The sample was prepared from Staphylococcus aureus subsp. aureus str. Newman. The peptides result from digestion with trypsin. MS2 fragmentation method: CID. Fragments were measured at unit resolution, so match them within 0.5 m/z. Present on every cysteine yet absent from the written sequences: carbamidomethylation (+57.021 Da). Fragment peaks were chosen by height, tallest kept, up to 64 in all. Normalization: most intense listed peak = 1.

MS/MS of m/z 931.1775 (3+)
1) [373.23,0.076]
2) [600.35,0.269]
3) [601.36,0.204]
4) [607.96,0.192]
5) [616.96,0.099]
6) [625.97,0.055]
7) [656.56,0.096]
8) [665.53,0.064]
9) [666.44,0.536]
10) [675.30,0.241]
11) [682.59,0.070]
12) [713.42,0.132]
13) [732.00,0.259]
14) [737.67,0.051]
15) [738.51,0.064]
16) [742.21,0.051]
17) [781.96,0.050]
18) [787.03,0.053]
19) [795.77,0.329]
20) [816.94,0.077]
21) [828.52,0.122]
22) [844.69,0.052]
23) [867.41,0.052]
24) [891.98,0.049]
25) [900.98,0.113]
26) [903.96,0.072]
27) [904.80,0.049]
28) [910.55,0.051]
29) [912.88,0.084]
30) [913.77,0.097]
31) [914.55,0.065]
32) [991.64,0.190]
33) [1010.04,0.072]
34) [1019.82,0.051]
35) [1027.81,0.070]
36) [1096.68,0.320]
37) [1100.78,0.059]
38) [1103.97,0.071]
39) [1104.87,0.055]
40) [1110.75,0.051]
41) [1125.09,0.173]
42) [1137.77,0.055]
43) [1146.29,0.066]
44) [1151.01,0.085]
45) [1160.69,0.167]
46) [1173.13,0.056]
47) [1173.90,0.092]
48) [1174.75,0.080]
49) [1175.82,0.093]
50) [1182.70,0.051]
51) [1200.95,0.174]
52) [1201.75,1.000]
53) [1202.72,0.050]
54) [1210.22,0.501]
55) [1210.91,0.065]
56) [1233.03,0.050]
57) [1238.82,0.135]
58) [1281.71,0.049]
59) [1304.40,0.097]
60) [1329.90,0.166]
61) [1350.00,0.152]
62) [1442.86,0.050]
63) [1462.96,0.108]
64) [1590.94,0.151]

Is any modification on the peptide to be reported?
Yes (a heavy SILAC label on R6 and a heavy SILAC label on R25).

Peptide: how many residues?
It contains 25 residues.

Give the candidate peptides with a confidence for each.
  LVEMVR[+10.0083]PQLSSVIQPLYDIGAVGMR[+10.0083] [0.99]

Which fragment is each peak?
  373.23 y3
  600.35 y6
  625.97 b11++
  656.56 y12-H2O++
  665.53 y12++
  666.44 b12-H2O++
  675.30 b12++
  713.42 y7
  732.00 b13++
  738.51 b6
  787.03 b14-H2O++
  795.77 b14++
  828.52 y8
  844.69 b15++
  900.98 b16++
  991.64 y9
  1027.81 y19++
  1096.68 b19++
  1110.75 y20++
  1125.09 b20++
  1201.75 y11
  1202.72 y11 13C
  1210.22 b22++
  1238.82 b23++
  1304.40 b24++
  1329.90 y12
  1350.00 b12
  1442.86 y13
  1462.96 b13
  1590.94 b14

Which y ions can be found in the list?
y3, y6, y7, y8, y9, y11, y12, y13, y19 and y20.

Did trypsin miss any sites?
No missed sites.

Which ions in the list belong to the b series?
b6, b11, b12, b13, b14, b15, b16, b19, b20, b22, b23 and b24.

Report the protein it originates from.
Catabolite control protein A (ccpA, P67655), residues 276 to 300.